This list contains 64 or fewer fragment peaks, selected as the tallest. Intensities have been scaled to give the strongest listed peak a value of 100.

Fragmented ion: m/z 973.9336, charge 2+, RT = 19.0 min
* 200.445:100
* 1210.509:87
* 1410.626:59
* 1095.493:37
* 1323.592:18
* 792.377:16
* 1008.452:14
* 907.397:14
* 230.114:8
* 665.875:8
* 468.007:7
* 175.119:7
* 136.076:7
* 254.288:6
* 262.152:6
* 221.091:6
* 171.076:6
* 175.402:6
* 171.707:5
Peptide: YGSTQSLDSTDESTNVSR - 0.99
PTMs: none
Formula: C77H123N23O36
Calculated monoisotopic mass: 1945.8501 Da
Mass error: +1.3 ppm
Matched intensity: 67%
Bonds covered: 10 of 17
Source protein: Microtubule-actin cross-linking factor 1 isoform X1 (LOC408779, A0A7M7MKD6)
Location: 8041-8058
Species: Apis mellifera
Order not shown by the fragments: Y1-G2, S3-Q5, E12-V16
Assignments: 136.076 [immonium Y], 175.119 [y1], 221.091 [b2], 230.114 [TQ internal], 262.152 [y2], 792.377 [y7], 907.397 [y8], 1008.452 [y9], 1095.493 [y10], 1210.509 [y11], 1323.592 [y12], 1410.626 [y13]

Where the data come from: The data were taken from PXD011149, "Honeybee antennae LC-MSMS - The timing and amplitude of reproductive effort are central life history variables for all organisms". In terms of species, the sample is from Apis mellifera. The protease here was trypsin. The measurements were made on Q Exactive.